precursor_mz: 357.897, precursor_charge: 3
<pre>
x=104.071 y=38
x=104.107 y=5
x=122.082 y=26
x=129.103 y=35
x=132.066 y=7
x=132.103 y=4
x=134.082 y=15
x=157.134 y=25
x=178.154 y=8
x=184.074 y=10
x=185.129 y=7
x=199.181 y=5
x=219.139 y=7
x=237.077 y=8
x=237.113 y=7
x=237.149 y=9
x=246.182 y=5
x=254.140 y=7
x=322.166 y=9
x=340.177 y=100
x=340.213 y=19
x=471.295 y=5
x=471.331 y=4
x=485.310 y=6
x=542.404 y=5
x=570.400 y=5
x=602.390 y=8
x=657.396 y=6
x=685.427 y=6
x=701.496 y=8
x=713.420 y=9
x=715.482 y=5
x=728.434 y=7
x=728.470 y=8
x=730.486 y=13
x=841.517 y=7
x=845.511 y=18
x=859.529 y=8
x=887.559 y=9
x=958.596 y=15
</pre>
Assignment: ALADTKKIVL
Est. probability: 90%
Other candidates: none found
Formula: C49H90N12O14
Bond coverage: 5 of 9
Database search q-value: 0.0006
Protein match: Anaphase-promoting complex subunit 4 (ANAPC4, Q9UJX5)
Position in protein: 83-92
Fragment ions: 157.134 (a2); 887.559 (y8); 701.496 (y6); 728.434 (b7); 185.129 (b2); 841.517 (b8); 132.103 (y1)

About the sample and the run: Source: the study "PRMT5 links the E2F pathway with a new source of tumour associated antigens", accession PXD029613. This sample is of Homo sapiens origin. Recorded for this sample: strain: HCT116; material: colon cancer cells. Proteolytic digestion was not part of the sample preparation. Note that the instrument was Orbitrap Fusion Lumos.